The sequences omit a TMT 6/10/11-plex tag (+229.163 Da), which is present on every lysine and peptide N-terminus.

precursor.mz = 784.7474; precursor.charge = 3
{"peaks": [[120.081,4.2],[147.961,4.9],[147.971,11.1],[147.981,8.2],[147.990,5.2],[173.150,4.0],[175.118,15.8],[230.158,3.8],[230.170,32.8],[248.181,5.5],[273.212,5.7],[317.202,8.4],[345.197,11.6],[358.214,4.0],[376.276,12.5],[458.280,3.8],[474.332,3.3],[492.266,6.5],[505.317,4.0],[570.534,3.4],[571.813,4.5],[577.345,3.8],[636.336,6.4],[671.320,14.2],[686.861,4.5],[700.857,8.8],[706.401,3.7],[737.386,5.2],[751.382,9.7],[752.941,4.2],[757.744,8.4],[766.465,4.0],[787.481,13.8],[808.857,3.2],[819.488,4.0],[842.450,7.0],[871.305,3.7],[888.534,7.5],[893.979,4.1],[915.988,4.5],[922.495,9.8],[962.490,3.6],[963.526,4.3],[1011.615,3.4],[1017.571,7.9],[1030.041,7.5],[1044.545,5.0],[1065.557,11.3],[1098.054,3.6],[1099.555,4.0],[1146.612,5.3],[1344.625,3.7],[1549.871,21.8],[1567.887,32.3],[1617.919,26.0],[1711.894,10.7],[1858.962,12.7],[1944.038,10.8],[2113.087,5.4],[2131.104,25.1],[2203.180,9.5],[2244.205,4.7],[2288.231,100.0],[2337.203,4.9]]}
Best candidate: DM(+15.99)QDNKEETPLFLAAR
Probability: 99%
Close rivals: n/a
Modifications: oxidation on M2
Monoisotopic mass: 2351.2197 Da
Precursor error: +0.3 ppm
Explained intensity: 32%
Backbone bonds with an ion: 8 of 15
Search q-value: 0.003
Precursor neutral mass: 2351.220 Da
Residues whose order the peaks leave open: M2-D4, N5-K6, P10-L11, F12-A15
Matched peaks: 230.170 [tag ion] | 1617.919 [y12] | 175.118 [y1] | 671.320 [b4-CH4SO] | 787.481 [y7] | 1858.962 [b12-CH4SO] | 345.197 [b1] | 1944.038 [y15-CH4SO] | 1711.894 [b11-CH4SO] | 922.495 [y14-NH3++] | 317.202 [a1] | 1017.571 [y9] | 888.534 [y8] | 1146.612 [y10] | 120.081 [imm(F)] | 577.345 [y5]

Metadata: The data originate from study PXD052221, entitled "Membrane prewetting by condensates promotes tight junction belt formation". The sample derives from Canis lupus familiaris. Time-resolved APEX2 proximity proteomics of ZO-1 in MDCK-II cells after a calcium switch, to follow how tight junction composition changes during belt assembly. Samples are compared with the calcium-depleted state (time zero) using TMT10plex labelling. Sample conditions: strain: MDCK-II. Protease: trypsin. Mass spectrometer used: Orbitrap Fusion Lumos.